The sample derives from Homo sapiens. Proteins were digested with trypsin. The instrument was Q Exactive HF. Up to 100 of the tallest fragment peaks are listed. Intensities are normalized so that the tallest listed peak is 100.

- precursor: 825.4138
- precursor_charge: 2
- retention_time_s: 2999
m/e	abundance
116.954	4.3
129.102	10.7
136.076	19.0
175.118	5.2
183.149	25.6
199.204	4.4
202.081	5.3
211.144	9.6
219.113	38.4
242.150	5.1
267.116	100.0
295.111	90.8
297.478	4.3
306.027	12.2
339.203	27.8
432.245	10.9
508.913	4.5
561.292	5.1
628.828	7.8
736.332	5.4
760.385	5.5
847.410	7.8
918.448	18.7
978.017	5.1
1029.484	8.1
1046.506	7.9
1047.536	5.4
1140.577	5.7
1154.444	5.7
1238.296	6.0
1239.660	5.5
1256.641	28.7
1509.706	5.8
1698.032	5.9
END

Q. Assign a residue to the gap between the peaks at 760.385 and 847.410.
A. The step is 87.025; serine (S) has residue mass 87.032 and matches it.

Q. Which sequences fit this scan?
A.
  YMVPLQASAQEKN[Deamidated]GL, 95%

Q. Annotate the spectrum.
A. 267.116 (a2), 295.111 (b2), 1256.641 (y12), 339.203 (PLQ internal), 183.149 (PL-CO internal), 136.076 (Imm-Y), 918.448 (y9), 432.245 (y4), 211.144 (PL internal), 1029.484 (y10-NH3), 1046.506 (y10), 847.410 (y8), 628.828 (y12++), 760.385 (y7), 561.292 (y5), 242.150 (LQ internal)

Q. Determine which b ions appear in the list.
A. b2.

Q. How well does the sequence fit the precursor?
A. The theoretical m/z is 825.4138, which gives an error of 0.0 ppm.